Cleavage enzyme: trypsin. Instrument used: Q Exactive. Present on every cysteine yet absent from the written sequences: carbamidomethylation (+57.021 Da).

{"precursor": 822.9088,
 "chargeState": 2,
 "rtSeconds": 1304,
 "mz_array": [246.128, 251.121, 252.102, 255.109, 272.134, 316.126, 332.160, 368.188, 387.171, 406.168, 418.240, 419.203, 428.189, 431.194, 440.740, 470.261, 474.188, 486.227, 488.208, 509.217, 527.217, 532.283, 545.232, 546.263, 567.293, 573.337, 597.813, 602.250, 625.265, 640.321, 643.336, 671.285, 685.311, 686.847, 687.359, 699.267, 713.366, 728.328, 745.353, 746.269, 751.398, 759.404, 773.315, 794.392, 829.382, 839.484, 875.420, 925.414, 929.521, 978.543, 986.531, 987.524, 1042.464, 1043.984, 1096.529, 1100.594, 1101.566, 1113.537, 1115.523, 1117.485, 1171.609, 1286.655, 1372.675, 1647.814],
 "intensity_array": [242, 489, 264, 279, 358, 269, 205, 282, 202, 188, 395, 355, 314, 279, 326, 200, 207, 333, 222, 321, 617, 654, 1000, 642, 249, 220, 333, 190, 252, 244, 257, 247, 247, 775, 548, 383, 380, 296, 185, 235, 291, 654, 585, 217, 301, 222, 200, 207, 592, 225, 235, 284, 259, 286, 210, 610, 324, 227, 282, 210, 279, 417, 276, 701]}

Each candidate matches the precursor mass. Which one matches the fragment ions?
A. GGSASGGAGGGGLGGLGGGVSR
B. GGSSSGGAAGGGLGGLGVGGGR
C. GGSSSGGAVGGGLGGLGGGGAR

(A)
Matched b and y ions stand at 16 for A, 1 for B and 1 for C.

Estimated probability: 0.99
Interpreted peaks: 418.240 y4, 532.283 y6, 759.404 y9, 929.521 y11, 986.531 y12, 1100.594 y14, 1171.609 y15, 643.336 y17(2+), 1372.675 y18, 686.847 y18(2+), 794.392 y21(2+), 474.188 b7, 545.232 b8, 602.250 b9, 773.315 b12, 1113.537 b16, 713.366 y19-18(2+), 255.109 b4-18, 527.217 b8-18, 925.414 b14-18